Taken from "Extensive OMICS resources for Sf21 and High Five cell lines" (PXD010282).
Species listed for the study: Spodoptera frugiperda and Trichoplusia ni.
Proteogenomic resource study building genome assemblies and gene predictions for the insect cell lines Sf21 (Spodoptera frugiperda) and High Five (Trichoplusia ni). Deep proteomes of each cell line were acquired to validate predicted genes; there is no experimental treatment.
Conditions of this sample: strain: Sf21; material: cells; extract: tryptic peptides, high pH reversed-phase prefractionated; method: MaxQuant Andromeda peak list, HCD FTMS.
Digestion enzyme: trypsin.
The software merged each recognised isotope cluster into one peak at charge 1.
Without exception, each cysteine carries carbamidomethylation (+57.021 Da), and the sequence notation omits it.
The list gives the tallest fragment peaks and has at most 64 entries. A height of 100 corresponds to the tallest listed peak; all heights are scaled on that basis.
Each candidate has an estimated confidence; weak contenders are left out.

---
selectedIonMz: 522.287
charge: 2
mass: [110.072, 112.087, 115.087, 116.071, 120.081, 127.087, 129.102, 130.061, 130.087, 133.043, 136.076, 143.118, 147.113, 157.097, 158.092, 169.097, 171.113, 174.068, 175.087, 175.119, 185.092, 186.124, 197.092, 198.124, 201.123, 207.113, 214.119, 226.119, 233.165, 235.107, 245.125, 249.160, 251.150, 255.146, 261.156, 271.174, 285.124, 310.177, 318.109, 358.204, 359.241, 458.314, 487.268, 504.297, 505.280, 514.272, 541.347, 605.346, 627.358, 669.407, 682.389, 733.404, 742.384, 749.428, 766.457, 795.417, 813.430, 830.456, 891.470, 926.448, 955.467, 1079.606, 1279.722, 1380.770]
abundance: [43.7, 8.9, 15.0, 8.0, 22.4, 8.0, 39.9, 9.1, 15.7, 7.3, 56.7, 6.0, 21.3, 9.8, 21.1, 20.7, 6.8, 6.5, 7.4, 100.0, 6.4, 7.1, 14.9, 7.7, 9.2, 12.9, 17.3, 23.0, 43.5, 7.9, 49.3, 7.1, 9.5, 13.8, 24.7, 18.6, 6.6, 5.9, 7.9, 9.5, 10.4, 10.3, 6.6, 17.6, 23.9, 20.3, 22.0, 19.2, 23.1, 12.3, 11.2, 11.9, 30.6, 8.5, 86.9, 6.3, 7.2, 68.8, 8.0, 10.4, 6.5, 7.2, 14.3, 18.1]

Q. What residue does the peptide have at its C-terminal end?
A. R = arginine.

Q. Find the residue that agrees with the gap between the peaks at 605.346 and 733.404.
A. A residue mass of 128.059, that of glutamine (Q), matches the observed gap of 128.058.

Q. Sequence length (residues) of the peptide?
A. The peptide has 9 residues.

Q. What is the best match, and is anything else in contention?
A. VNPQM(+15.99)VALR, 99%

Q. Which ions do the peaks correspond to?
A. 112.087 (imm. R-NH3); 158.092 (y1-NH3); 175.119 (y1); 186.124 (a2); 197.092 (b2-NH3); 214.119 (b2); 271.174 (y2-NH3); 359.241 (y3); 458.314 (y4); 541.347 (y5-CH4SO); 605.346 (y5); 669.407 (y6-CH4SO); 733.404 (y6); 766.457 (y7-CH4SO); 813.430 (y7-NH3); 830.456 (y7)

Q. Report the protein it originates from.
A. ubiquitinyl hydrolase 1 (LOC118277299, A0A9R0DSU6, Spodoptera frugiperda), residues 661 to 669 (shared; other genes: 1).

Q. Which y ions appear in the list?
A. y1, y3, y4, y5, y6 and y7.